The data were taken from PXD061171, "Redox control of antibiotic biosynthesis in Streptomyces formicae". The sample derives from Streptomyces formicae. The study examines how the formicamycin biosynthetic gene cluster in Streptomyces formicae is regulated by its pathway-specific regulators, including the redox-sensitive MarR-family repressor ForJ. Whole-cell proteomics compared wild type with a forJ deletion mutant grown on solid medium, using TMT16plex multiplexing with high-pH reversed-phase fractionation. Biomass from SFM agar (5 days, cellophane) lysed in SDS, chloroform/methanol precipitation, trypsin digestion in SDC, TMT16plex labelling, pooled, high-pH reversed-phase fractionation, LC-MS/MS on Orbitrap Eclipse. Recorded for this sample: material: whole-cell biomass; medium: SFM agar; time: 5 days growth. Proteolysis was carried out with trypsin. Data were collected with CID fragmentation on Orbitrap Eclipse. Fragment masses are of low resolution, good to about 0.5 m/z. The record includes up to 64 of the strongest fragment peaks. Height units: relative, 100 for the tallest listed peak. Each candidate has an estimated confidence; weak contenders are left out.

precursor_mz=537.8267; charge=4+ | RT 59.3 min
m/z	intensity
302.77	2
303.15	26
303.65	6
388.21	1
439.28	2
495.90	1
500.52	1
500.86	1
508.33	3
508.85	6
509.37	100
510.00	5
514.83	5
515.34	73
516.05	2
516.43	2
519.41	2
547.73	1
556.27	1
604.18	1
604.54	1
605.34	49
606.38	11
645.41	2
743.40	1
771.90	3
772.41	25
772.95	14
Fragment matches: y2 +GK[TMTpro] (508.33) | y3 +P (605.34) | y3 2+ (303.15) | b8 2+ (772.41) | y3 M+1 (606.38)
Possible peptides:
  [TMTpro]-QLVSYDTK[TMTpro]PGK[TMTpro] (confidence 0.90)
Modifications: a TMTpro tag on the N-terminus, a TMTpro tag on K8 and a TMTpro tag on K11
Formula: C79[13C]21H165N17[15N]6O27
Calculated mass: 2147.2772 Da
Precursor mass error: +0.2 ppm
Bond coverage: 2 of 10
Protein: Oligopeptide ABC transporter, periplasmic oligopeptide-binding protein OppA (KY5_5630, A0A291QGG7)
Location: 91-101
Protein's organism: Streptomyces formicae
Stretches of unproven order: Q1-K8, G10-K11